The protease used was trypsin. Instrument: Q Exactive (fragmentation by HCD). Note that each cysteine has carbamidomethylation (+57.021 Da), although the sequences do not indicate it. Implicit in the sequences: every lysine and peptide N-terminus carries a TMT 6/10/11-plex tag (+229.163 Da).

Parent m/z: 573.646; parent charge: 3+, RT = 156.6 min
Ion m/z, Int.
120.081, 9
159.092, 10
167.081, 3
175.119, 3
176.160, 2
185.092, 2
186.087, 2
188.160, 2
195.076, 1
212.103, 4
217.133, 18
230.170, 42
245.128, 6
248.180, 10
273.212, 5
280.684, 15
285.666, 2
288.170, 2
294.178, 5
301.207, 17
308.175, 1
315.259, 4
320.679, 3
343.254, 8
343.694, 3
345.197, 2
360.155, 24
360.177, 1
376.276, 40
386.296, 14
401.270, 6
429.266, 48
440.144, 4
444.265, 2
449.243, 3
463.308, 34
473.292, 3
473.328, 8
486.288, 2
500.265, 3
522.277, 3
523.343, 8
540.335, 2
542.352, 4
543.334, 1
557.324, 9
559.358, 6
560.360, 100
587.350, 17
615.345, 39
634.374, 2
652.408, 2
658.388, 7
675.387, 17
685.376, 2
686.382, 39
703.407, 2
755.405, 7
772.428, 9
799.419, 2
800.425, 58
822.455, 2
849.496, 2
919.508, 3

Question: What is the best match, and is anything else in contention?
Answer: AQWANPFDPSK 99%

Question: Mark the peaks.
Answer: 120.081 = F immonium | 159.092 = W immonium | 167.081 = int. PS-H2O | 185.092 = int. PS | 186.087 = int. AN | 212.103 = int. NP | 217.133 = int. PF-CO | 230.170 = tag ion | 245.128 = int. PF | 273.212 = a1+ | 280.684 = y3++ | 301.207 = b1+ | 360.155 = int. PFD | 376.276 = y1+ | 401.270 = a2+ | 429.266 = b2+ | 463.308 = y2+ | 542.352 = y3-H2O+ | 543.334 = y3-NH3+ | 560.360 = y3+ | 587.350 = a3+ | 615.345 = b3+ | 658.388 = a4+ | 675.387 = y4+ | 686.382 = b4+ | 772.428 = a5+ | 800.425 = b5+ | 822.455 = y5+ | 919.508 = y6+

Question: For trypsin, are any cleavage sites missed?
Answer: Zero missed sites.

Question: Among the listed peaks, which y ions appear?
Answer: y1, y2, y3, y4, y5 and y6.

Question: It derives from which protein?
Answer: Thyroxine-binding globulin (SERPINA7, P05543), residues 208 to 218.

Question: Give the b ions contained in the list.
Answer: b1, b2, b3, b4 and b5.